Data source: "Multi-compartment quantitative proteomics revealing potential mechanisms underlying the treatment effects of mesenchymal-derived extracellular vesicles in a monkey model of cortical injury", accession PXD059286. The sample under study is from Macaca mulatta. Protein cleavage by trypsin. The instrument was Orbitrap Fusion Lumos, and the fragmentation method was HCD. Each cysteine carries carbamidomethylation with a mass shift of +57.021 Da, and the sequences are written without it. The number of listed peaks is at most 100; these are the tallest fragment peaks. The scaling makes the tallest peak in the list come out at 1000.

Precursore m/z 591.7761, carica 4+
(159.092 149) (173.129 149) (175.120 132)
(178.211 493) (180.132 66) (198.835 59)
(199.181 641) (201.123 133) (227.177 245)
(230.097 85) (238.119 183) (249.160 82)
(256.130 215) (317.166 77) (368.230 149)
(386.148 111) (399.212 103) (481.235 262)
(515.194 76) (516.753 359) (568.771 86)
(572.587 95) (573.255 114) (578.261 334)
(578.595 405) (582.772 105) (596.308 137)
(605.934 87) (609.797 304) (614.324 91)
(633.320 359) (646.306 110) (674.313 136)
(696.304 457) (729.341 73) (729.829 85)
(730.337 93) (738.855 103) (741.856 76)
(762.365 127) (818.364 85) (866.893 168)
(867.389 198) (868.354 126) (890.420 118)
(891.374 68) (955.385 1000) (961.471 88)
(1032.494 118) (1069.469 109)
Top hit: ATTVTGTPCQEWAAQEPHSHR (confidence 0.99)
Modified residues: only the fixed ones; Error: +1.7 ppm; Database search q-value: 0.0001; Protein: Plasminogen (PLG, P12545); Species: Macaca mulatta; Order taken from the database: A1-T7, C9-Q10, P17-H18, S19-H20
Ions assigned: imm(W) 159.092; y1 175.120; b3-H2O 256.130; y5 2+ 317.166; internal PCQ 386.148; y3 399.212; y8 2+ 481.235; internal PCQE 515.194; y9 2+ 516.753; y14 3+ 578.261; y14 3+ iso1 578.595; y10 2+ 609.797; b7-H2O 614.324; y5 633.320; y11 2+ 674.313; y12-H2O 2+ 729.341; y12-NH3 2+ 729.829; y12-NH3 2+ iso1 730.337; y6 762.365; y13 2+ 818.364; y14 2+ 866.893; y14 2+ iso1 867.389; y7 890.420; y8 961.471; y9 1032.494